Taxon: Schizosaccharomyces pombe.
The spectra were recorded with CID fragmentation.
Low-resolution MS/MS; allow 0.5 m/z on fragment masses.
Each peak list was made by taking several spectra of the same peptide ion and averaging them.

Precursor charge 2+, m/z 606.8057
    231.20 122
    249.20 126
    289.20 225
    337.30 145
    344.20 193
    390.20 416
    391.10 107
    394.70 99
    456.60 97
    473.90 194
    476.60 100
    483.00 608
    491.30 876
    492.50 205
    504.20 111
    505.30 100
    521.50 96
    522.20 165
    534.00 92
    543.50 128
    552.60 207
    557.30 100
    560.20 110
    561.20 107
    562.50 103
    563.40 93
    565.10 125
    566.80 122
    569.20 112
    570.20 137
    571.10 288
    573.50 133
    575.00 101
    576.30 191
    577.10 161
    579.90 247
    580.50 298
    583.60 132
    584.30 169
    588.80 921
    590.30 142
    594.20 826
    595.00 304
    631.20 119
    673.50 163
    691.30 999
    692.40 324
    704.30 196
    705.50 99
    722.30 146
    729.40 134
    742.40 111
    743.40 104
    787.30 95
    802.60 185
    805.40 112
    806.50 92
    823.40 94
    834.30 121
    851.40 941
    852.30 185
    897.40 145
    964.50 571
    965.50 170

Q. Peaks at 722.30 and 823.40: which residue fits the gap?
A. The two peaks differ by 101.10; this matches threonine (T), residue mass 101.05.

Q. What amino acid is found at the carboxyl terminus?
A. That is arginine (R).

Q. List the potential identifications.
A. FTLC(cam)SLTTGGR (prob. 99%)

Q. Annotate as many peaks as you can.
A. 231.20 b(2)-H2O+, 249.20 b(2)+, 289.20 y(3)+, 344.20 b(3)-H2O+, 390.20 y(4)+, 391.10 y(4)+ isotope, 483.00 y(9)++, 491.30 y(5)+, 504.20 b(4)-H2O+, 522.20 b(4)+, 691.30 y(7)+, 692.40 y(7)+ isotope, 704.30 b(6)-H2O+, 722.30 b(6)+, 805.40 b(7)-H2O+, 823.40 b(7)+, 851.40 y(8)+, 852.30 y(8)+ isotope, 964.50 y(9)+, 965.50 y(9)+ isotope

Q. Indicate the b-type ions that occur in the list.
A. b2, b4, b6 and b7.